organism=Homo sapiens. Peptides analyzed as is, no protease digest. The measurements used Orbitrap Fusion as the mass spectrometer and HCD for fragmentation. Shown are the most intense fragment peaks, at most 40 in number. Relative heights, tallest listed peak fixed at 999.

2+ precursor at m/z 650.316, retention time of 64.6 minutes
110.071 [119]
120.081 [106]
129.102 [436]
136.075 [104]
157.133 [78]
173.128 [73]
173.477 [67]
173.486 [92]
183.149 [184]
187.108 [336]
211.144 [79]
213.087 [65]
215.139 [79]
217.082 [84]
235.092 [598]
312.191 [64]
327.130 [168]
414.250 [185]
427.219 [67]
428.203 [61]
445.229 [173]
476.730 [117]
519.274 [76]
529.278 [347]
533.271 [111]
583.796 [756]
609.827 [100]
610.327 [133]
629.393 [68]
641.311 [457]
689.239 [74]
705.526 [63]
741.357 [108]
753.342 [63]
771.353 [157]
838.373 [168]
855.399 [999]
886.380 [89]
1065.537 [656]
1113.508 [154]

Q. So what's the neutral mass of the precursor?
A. 1298.617 Da [(m/z − 1.00728) × 2].

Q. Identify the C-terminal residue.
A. Aspartate (D).

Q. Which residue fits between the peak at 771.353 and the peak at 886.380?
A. A residue mass of 115.027, that of aspartate (D), matches the observed gap of 115.027.

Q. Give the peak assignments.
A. 235.092 (y2 +TD); 445.229 (y4 +PL); 771.353 (y7 +PDN); 886.380 (y8 +D); 414.250 (b3 +KVW); 529.278 (b4 +D); 741.357 (b6 +PD); 855.399 (b7 +N); 428.203 (b7^2+); 476.730 (b8^2+ +P); 1065.537 (b9 +L); 533.271 (b9^2+); 583.796 (b10^2+ +T); 217.082 (y2-H2O); 427.219 (y4-H2O); 753.342 (y7-H2O); 211.144 (b2-NH3); 838.373 (b7-NH3); 641.311 (parent-H2O^2+); 213.087 (int. DP); 215.139 (int. LT); 312.191 (int. PLT); 327.130 (int. PDN)

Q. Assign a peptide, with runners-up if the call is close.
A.
#1 KVWDPDNPLTD	99%